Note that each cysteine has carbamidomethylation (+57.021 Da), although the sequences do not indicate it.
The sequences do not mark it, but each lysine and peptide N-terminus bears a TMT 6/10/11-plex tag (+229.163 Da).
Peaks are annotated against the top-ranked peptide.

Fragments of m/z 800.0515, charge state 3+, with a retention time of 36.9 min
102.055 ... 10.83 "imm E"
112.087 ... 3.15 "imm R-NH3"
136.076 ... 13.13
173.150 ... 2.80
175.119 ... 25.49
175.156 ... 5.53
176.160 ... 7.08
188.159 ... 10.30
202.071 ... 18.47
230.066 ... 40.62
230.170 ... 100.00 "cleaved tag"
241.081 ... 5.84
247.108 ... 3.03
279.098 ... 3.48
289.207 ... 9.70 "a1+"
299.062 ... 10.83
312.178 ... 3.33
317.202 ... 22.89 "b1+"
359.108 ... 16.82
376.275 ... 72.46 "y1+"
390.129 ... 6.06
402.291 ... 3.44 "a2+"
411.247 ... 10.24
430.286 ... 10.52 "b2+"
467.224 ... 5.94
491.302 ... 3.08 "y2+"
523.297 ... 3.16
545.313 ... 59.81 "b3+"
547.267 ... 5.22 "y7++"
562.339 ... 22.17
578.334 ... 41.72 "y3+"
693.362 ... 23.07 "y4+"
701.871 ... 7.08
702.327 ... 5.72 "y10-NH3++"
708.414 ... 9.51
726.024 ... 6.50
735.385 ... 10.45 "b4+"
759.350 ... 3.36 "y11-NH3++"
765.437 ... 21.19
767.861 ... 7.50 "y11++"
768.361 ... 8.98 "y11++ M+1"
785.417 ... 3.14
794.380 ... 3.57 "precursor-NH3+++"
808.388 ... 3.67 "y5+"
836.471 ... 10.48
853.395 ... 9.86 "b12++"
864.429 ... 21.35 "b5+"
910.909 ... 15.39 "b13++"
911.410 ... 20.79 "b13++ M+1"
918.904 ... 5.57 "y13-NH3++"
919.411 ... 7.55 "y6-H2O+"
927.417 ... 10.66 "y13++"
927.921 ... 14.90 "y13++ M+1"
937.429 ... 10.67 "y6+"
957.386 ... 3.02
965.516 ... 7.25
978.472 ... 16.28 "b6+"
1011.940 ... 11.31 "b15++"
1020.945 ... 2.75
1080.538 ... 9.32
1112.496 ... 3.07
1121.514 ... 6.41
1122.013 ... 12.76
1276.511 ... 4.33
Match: SLDW[+3.9949]ENPTEREDDSDK
Match confidence: high
PTMs: oxidation to kynurenine on W4; Calculated mass: 2397.1338 Da; Mass error: -0.5 ppm; Explained intensity: 63%; From protein: Glycogen debranching enzyme (Agl, F8VPN4); Residues: 64-79; Species: Mus musculus; Observed mass: 2397.133 Da; Stretches of unproven order: P7-E9

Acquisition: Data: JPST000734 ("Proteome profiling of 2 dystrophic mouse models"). Sample: Mus musculus. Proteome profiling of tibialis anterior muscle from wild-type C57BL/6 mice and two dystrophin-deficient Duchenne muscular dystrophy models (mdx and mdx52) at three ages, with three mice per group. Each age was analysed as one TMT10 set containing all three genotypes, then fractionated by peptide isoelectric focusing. Proteins were digested with trypsin. Fragmentation: HCD; instrument: Q Exactive.